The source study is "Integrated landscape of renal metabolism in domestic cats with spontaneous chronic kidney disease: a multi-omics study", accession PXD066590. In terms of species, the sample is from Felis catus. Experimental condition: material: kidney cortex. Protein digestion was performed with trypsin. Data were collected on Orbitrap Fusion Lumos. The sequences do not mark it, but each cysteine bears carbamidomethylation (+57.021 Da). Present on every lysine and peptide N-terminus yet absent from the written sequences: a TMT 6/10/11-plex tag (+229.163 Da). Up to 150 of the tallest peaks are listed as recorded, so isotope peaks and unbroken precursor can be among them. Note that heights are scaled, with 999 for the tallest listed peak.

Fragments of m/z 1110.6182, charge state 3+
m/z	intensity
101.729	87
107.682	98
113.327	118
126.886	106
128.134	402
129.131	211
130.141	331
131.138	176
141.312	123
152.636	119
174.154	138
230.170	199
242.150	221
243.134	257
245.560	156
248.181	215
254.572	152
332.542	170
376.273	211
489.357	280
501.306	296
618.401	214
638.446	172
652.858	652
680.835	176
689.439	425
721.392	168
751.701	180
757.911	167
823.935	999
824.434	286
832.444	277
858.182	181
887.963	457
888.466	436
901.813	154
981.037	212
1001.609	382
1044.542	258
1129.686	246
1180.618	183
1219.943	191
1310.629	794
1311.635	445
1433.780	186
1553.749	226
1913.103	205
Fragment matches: 376.273: y1; 489.357: y2; 618.401: y3; 689.439: y4; 1129.686: y8; 1001.609: b5; 501.306: b5^2; 652.858: b8^2; 823.935: b11^2; 887.963: b12^2; 1044.542: b15^2; 757.911: b10-17^2; 242.150: int(QI); 243.134: int(LE); 230.170: cleaved tag; 128.134: tag reporter; 129.131: tag reporter; 130.141: tag reporter; 131.138: tag reporter; 824.434: b11^2+i; 888.466: b12^2+i
Match: KLEGDSTDLNDQIAELQAQIAELK
Chance of being right: 90%
Modified residues: only the fixed ones
Molecular formula: C136[13C]12H248N33[15N]3O49
Theoretical neutral mass: 3328.8335 Da
Mass error: -0.2 ppm
Matched intensity: 58%
From protein: Myosin-9 (MYH9, A0ABI7YXZ1)
Neutral mass: 3328.833 Da
Residues whose order the peaks leave open: K1-D5, S6-D8, L9-D11, I13-E15, Q17-I20